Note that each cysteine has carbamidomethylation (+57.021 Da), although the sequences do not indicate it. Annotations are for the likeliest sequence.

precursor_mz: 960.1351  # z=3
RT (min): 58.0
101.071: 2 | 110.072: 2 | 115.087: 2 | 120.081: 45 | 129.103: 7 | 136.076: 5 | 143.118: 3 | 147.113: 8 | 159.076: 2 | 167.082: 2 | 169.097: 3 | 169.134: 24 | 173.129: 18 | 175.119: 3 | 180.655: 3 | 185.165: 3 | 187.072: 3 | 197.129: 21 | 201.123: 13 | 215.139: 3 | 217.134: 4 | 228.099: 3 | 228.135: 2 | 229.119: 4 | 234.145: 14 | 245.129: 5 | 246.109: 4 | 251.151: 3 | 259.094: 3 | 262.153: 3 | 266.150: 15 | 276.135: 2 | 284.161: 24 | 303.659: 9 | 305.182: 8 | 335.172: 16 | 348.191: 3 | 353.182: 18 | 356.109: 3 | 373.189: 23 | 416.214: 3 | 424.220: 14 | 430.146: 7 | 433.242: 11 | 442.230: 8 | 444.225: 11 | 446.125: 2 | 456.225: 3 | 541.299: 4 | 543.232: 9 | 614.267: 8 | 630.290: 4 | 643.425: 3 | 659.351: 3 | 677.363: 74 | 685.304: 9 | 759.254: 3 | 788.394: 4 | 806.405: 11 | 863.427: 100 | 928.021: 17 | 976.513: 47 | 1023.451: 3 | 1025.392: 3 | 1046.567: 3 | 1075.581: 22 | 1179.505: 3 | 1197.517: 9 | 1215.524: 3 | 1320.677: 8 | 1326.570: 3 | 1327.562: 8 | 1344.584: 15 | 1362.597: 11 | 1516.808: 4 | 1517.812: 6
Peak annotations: {"imm Q": 101.071, "imm F": 120.081, "y1-H2O": 129.103, "y1": 147.113, "internal SA": 159.076, "internal PV-CO": 169.134, "a2": 173.129, "internal GE": 187.072, "internal PV": 197.129, "b2": 201.123, "internal FP-CO": 217.134, "internal SSA-H2O": 228.099, "y2": 234.145, "internal FP": 245.129, "internal SSA": 246.109, "internal PVS-H2O": 266.150, "internal FQ": 276.135, "internal PVS": 284.161, "y3": 305.182, "b3": 348.191, "internal PFQ": 373.189, "y4-NH3": 416.214, "y4": 433.242, "internal PVSSA": 442.230, "internal PFQA": 444.225, "internal PVSSAV": 541.299, "y6-H2O": 659.351, "y6": 677.363, "y7-H2O": 788.394, "y7": 806.405, "y8": 863.427, "y9": 976.513, "b10-H2O": 1023.451, "y10": 1075.581, "b12-H2O": 1197.517, "b12": 1215.524, "y13": 1320.677, "b13-H2O": 1344.584, "b13": 1362.597, "y15": 1516.808, "y15 13C": 1517.812}
Top candidate: SIFGSSNNSFSSFPVSSAVLGEPFQASK
Match confidence: 0.99
Other possibilities: none in contention
Theoretical neutral mass: 2877.3821 Da | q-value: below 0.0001 | Protein: Germinal-center associated nuclear protein (MCM3AP, O60318) | Species: Homo sapiens

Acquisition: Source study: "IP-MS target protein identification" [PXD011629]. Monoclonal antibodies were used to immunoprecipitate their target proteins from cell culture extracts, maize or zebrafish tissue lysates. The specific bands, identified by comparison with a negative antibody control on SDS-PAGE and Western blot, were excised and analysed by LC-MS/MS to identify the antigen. Sample details: material: SDS-PAGE gel band of immunoprecipitate; treatment: immunoprecipitation with monoclonal antibody; extract: antibody pull-down, in-gel digest. enzyme=trypsin. Fragmented by HCD.